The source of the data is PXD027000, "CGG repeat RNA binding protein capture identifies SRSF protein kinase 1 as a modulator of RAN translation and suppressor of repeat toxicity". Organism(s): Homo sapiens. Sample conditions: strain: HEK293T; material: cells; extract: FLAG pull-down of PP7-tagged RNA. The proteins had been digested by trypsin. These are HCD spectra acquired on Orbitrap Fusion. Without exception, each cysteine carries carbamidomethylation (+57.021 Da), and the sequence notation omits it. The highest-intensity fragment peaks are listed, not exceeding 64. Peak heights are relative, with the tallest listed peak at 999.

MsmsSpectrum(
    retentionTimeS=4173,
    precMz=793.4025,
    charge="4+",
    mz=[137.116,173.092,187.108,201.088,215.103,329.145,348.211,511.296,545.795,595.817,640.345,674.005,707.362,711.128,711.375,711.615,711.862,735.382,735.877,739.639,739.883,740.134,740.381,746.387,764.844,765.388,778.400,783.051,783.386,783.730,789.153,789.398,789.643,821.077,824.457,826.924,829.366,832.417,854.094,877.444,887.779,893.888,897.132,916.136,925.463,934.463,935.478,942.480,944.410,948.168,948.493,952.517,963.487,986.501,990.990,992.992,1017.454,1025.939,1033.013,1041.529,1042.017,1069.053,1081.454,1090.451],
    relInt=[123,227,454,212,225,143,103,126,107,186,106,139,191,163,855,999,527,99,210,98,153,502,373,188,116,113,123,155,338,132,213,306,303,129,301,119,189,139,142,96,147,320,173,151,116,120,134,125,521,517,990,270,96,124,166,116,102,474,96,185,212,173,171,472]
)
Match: DVNPGGK(+8)EETPGQR(+10)PAVTETHQLAELNEK(+8)
How sure: 90%
Not ruled out: none
PTMs: a heavy SILAC label on K7, a heavy SILAC label on R14 and a heavy SILAC label on K29
Precursor mass error: -1.3 ppm
Explained intensity: 47%
Bond coverage: 12 of 28
Protein: Serine/arginine repetitive matrix protein 2 (SRRM2, Q9UQ35)
Location: 102-130
Species: Homo sapiens
Stretches of unproven order: D1-V2, P4-K7, T10-E19, L26-K29
Peak labels:
ion	m/z
y26^3+ isotope	948.49
y6	711.38
y26^3+	948.17
y27^4+ isotope	740.13
a2	187.11
y27^4+ 2nd isotope	740.38
b22^3+ isotope	783.39
y21^3+	789.40
y7	824.46
y8	952.52
b2	215.10
p-17^4+	789.15
y20^3+	746.39
y10^2+	595.82
b20^2+	1041.53
b19^2+	990.99
b22^3+	783.05
y27^4+	739.88
b3	329.15
y22^3+	832.42
y4	511.30
y1-18	137.12
y5	640.35
int(PGGK(+8))	348.21
b20-17^2+	1033.01